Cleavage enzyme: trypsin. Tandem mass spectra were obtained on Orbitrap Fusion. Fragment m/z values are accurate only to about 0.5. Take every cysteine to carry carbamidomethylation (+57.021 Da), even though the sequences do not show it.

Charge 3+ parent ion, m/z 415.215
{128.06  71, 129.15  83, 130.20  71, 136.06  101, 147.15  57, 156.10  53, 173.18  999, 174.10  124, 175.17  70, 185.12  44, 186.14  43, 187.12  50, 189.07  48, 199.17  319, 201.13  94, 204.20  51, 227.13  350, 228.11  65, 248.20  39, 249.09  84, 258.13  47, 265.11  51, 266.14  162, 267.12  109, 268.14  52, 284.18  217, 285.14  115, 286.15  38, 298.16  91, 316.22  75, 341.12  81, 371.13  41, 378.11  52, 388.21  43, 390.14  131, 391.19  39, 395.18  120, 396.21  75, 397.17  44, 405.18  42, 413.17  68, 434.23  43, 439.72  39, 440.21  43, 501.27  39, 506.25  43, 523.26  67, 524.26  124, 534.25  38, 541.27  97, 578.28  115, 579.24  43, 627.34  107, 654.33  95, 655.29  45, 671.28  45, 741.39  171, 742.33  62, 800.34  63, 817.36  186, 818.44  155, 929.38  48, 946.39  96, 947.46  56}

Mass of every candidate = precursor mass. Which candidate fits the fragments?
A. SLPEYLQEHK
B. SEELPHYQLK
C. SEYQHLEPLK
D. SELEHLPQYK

Final answer: A, SLPEYLQEHK.

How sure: almost certain
Marked peaks: y1-H2O = 129.15, immonium Y = 136.06, y1 = 147.15, a2 = 173.18, b2 = 201.13, y2-H2O = 266.14, y2 = 284.18, b3 = 298.16, y3-H2O = 395.18, y3 = 413.17, y4-H2O = 523.26, y4-NH3 = 524.26, y4 = 541.27, y5 = 654.33, y5 M+1 = 655.29, y6-NH3 = 800.34, y6 = 817.36, y7-NH3 = 929.38, y7 = 946.39, y7 M+1 = 947.46